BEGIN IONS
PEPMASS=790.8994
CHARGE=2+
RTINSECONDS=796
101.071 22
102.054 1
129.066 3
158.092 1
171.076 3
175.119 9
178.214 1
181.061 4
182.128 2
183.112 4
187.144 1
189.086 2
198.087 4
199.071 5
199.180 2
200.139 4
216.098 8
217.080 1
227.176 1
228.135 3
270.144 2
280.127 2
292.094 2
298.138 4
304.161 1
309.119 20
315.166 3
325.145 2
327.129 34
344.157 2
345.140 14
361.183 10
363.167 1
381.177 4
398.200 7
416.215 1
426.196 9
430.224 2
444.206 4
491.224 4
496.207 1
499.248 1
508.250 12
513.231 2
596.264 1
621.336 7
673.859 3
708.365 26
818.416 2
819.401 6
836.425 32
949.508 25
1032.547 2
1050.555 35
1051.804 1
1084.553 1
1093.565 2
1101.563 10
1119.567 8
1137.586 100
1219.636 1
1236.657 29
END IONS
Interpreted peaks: 175.119 [y1 +R] | 304.161 [y2 +E] | 361.183 [y3 +G] | 508.250 [y4 +F] | 621.336 [y5 +L] | 708.365 [y6 +S] | 836.425 [y7 +Q] | 949.508 [y8 +L] | 1050.555 [y9 +T] | 1137.586 [y10 +S] | 1236.657 [y11 +V] | 217.080 [b2 +ES] | 345.140 [b3 +Q] | 444.206 [b4 +V] | 158.092 [y1-NH3] | 344.157 [y3-NH3] | 491.224 [y4-NH3] | 818.416 [y7-H2O] | 819.401 [y7-NH3] | 1032.547 [y9-H2O] | 1119.567 [y10-H2O] | 1219.636 [y11-NH3] | 673.859 [y12-H2O^2] | 199.071 [b2-H2O] | 327.129 [b3-H2O] | 426.196 [b4-H2O] | 513.231 [b5-H2O] | 102.054 [a1] | 189.086 [a2] | 416.215 [a4] | 198.087 [SQ-H2O internal] | 200.139 [QV-CO internal] | 216.098 [SQ internal] | 228.135 [QV internal] | 315.166 [SQV internal] | 101.071 [immonium Q]
Interpretation: ESQVSTLQSLFGER
Confidence: firm, 99%
PTMs: none
Explained intensity: 84%
Bond coverage: 12 of 13
Measured neutral mass: 1579.784 Da
Residues whose order the peaks leave open: E1-S2

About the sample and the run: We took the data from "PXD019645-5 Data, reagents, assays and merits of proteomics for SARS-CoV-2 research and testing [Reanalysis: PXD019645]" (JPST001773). Proteolysis was carried out with trypsin. Tandem mass spectra were obtained on Orbitrap Fusion Lumos.